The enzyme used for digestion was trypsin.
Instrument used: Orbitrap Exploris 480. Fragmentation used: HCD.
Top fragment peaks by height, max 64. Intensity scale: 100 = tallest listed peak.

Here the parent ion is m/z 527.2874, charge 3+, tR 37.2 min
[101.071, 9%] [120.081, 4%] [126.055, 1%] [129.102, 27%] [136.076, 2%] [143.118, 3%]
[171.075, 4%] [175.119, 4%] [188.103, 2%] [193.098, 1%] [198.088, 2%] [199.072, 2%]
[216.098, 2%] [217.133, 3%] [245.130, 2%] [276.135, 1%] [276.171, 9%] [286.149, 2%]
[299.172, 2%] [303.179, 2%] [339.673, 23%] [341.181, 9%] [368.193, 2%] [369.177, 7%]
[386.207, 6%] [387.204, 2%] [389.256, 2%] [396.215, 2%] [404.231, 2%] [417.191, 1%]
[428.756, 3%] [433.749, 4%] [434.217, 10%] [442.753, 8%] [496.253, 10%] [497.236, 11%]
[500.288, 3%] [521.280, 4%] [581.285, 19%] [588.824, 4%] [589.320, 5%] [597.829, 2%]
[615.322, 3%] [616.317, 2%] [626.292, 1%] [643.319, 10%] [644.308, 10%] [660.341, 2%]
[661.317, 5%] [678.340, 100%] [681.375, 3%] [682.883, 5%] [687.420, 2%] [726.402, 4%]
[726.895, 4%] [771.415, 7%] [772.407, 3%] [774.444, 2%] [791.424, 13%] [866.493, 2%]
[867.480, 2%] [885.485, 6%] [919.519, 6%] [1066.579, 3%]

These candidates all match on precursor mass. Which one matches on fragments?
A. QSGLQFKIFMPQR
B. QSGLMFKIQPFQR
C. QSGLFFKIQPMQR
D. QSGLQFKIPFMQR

Answer D: QSGLQFKIPFMQR. How many b and y ions does each candidate match? 13 for A, 7 for B, 9 for C and 16 for D.

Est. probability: 0.99
Explained peaks:
101.07  a1
120.08  imm. F
175.12  y1
188.10  a2
198.09  b2-H2O
199.07  b2-NH3
216.10  b2
217.13  internal PF-CO
245.13  internal PF
276.14  internal QF
276.17  internal FK
286.15  y2-NH3
299.17  internal GLQ
303.18  y2
339.67  y5 2+
368.19  b4-H2O
369.18  b4-NH3
386.21  b4
389.26  internal FKI
396.22  y6 2+
404.23  internal QFK
417.19  y3-NH3
434.22  y3
442.75  b8-H2O 2+
496.25  b5-H2O
497.24  b5-NH3
500.29  b9 2+
521.28  prec-H2O 3+
581.29  y4
589.32  y9-NH3 2+
597.83  y9 2+
643.32  b6-H2O
644.31  b6-NH3
661.32  y5-NH3
678.34  y5
682.88  y11 2+
726.40  y12 2+
771.42  b7-H2O
772.41  b7-NH3
791.42  y6
885.49  b8-NH3
919.52  y7
1066.58  y8